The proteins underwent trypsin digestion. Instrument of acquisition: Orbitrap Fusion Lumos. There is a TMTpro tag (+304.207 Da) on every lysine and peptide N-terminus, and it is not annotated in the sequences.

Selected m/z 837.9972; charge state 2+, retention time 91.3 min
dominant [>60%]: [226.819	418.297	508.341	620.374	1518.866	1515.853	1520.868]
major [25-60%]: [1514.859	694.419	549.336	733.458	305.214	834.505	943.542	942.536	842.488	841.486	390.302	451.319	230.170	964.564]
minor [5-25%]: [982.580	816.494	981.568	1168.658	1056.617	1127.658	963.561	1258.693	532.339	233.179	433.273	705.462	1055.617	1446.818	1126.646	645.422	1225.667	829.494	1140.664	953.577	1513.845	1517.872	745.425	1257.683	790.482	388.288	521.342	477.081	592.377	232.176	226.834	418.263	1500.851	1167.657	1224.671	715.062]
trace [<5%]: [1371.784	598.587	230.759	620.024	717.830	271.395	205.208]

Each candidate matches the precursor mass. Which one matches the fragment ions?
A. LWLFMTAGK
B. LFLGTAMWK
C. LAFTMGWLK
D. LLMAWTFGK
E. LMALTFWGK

LMALTFWGK, choice E.

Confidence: almost certain, 99%
Identified fragments: {"418.297": "b1", "508.341": "y2", "620.374": "b3", "694.419": "y3", "549.336": "b2", "733.458": "b4", "305.214": "whole tag", "834.505": "b5", "943.542": "y5 13C", "942.536": "y5", "842.488": "y4 13C", "841.486": "y4", "390.302": "a1", "451.319": "y1", "816.494": "b5-H2O", "981.568": "b6", "963.561": "b6-H2O", "705.462": "a4", "1055.617": "y6", "1126.646": "y7", "953.577": "a6", "1257.683": "y8", "521.342": "a2", "592.377": "a3", "1167.657": "b7", "1224.671": "b8"}